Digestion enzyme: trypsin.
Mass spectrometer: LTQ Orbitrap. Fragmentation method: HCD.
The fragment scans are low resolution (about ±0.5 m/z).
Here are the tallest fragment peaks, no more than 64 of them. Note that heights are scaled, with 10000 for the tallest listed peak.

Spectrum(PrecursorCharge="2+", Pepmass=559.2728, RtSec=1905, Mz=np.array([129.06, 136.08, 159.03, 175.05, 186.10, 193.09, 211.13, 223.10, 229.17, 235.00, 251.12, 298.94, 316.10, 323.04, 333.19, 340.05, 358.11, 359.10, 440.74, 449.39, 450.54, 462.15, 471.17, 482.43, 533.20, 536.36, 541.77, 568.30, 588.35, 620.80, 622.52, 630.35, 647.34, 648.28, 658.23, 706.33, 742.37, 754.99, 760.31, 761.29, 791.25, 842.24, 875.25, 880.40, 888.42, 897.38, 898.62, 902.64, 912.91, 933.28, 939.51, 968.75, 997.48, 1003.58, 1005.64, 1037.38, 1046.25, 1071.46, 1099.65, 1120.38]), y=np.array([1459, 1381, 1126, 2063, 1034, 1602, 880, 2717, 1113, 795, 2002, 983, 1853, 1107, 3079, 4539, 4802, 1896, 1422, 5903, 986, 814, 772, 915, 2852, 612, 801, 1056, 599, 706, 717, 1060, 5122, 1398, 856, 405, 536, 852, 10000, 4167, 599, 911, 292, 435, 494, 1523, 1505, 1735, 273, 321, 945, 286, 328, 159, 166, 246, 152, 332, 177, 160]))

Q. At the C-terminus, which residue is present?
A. The residue is arginine (R).

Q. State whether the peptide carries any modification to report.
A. Modifications to report: none.

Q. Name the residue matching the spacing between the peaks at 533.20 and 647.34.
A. A gap of 114.14 fits asparagine (N), residue mass 114.04.

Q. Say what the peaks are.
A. y1 (175.05), y3 (333.19), y4 (462.15), y5 (533.20), y6 (647.34), y7 (760.31), y8 (897.38), y8++ (449.39), b3 (358.11), b4 (471.17), b8 (842.24), y3-NH3 (316.10), y7-H2O (742.37), y8-NH3 (880.40), b3-H2O (340.05), a2 (193.09), immonium Y (136.08), y6 isotope (648.28), y7 isotope (761.29)

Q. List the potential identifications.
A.
1) GYHLNAEGTR, 99%

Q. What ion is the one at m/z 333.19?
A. The signal at m/z 333.19 is annotated y3: the last 3 residues (GTR), charge 1+.

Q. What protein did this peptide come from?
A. Fibulin-1 (fbln1, O42182), residues 320 to 329.